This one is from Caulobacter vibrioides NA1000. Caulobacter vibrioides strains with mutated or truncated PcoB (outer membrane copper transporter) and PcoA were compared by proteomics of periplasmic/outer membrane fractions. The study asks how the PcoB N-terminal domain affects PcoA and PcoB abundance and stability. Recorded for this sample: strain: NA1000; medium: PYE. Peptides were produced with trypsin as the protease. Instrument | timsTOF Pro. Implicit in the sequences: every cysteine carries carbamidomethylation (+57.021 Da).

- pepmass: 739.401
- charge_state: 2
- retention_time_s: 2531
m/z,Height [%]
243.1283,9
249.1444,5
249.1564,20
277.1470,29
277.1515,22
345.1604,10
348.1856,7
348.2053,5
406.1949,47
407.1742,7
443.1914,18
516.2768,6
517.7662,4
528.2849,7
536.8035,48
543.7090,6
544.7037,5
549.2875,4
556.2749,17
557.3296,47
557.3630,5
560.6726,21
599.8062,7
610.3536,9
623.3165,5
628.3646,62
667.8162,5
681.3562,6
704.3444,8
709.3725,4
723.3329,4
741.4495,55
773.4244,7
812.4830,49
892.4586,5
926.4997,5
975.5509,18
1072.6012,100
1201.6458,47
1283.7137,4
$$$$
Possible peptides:
1. YIEPYAIAPLAEK - 0.99
Elemental formula: C71H108N14O20 | Source protein: Peptidase, M14 family (CCNA_00313, A0A0H3C5L8) | Precursor neutral mass: 1476.787 Da | Peptide ends: one end was not made by the enzyme
Ions assigned:
| m/z | ion |
|---|---|
| 557.3296 | y5 |
| 628.3646 | y6 |
| 741.4495 | y7 |
| 812.4830 | y8 |
| 975.5509 | y9 |
| 1072.6012 | y10 |
| 536.8035 | y10^2+ |
| 1201.6458 | y11 |
| 277.1515 | b2 |
| 406.1949 | b3 |
| 610.3536 | y6-H2O |
| 528.2849 | y10-NH3^2+ |
| 249.1564 | a2 |
| 516.2768 | internal PYAIA |